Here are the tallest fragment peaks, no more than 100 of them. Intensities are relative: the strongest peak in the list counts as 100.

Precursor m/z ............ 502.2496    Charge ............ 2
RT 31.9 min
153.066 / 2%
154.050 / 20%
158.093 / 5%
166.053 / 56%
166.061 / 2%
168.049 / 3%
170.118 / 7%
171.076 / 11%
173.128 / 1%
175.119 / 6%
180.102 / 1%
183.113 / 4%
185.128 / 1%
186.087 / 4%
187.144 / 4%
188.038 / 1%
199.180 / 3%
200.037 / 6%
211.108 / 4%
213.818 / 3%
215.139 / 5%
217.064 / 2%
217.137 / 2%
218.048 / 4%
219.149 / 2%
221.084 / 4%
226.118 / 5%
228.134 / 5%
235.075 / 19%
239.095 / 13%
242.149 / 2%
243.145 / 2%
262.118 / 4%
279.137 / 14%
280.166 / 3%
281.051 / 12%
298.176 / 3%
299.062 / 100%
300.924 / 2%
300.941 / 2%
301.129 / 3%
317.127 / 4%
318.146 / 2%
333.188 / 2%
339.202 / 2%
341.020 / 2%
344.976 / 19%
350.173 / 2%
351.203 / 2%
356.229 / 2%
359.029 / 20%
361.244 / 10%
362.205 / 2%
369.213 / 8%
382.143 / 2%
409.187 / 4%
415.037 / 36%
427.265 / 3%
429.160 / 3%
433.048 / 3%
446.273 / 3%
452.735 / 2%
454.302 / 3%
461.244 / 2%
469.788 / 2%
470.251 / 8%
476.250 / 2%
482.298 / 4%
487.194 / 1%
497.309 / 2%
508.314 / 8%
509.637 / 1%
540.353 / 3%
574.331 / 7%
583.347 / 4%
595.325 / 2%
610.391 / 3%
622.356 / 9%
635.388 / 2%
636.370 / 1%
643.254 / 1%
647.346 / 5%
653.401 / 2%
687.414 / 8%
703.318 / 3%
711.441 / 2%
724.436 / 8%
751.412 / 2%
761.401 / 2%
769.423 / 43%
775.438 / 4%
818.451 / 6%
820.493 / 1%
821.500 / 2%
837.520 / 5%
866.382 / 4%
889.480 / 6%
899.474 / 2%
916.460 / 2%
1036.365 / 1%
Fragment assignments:
ion	m/z
b2-CH4SO	171.076
b2-H2O	217.064
b2	235.075
b3-CH4SO	318.146
y2	361.244
b3	382.143
prec-CH4SO 2+	470.251
y3	508.314
y4	622.356
b5	643.254
y5	769.423
y6	916.460
Peptide candidates:
* SM[Oxidation]FNFK[hydroxyisobutyryl]K, 40%
* something unlisted, 60%

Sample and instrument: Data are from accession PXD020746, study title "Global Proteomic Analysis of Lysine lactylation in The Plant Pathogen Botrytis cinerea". Enzyme used for proteolysis: trypsin. Precursors were fragmented using HCD; instrument: Q Exactive HF.